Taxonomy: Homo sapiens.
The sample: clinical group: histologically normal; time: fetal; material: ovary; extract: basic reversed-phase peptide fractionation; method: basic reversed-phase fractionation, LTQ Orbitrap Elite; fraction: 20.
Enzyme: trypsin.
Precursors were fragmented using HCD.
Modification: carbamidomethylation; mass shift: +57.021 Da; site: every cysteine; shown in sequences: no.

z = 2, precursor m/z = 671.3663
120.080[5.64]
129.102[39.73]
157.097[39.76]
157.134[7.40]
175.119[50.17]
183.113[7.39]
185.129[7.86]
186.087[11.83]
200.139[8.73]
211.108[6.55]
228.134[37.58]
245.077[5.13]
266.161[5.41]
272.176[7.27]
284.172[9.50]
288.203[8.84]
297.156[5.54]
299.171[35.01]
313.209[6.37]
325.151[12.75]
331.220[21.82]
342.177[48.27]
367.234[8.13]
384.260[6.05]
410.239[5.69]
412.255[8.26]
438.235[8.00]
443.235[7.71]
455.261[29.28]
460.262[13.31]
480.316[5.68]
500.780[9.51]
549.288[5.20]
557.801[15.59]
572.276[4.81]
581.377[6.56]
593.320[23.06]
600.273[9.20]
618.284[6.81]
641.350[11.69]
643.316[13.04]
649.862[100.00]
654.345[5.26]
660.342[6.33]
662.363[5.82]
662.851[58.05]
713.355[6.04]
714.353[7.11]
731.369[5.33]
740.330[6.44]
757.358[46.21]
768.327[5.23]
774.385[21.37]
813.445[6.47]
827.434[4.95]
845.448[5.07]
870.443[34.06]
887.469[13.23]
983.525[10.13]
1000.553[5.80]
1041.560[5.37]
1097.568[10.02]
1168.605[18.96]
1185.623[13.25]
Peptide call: [+43.0058]-LANLINAEERR
Confidence: 0.99
Chemical formula: C55H96N20O19
Mass error: +1.5 ppm
Explained intensity: 70%
Backbone bonds with an ion: 9 of 10
Taxon: Homo sapiens
Observed mass: 1340.718 Da
Residues the ladder does not order: A7-E8
Assigned peaks:
129.102 → a(1)
157.097 → b(1)
175.119 → y(1)
186.087 → int AN
200.139 → a(2)
228.134 → b(2)
299.171 → int ANL
313.209 → y(2)-H2O
325.151 → b(3)-NH3
331.220 → y(2)
342.177 → b(3)
412.255 → int ANLI
438.235 → b(4)-NH3
443.235 → y(3)-NH3
455.261 → b(4)
460.262 → y(3)
500.780 → y(8)++
549.288 → y(9)-NH3++
557.801 → y(9)++
572.276 → y(4)-NH3
593.320 → y(10)++
643.316 → y(5)-NH3
660.342 → y(5)
662.363 → prec-H2O++
662.851 → prec-NH3++
757.358 → y(6)-NH3
774.385 → y(6)
870.443 → y(7)-NH3
887.469 → y(7)
983.525 → y(8)-NH3
1000.553 → y(8)
1097.568 → y(9)-NH3
1168.605 → y(10)-NH3
1185.623 → y(10)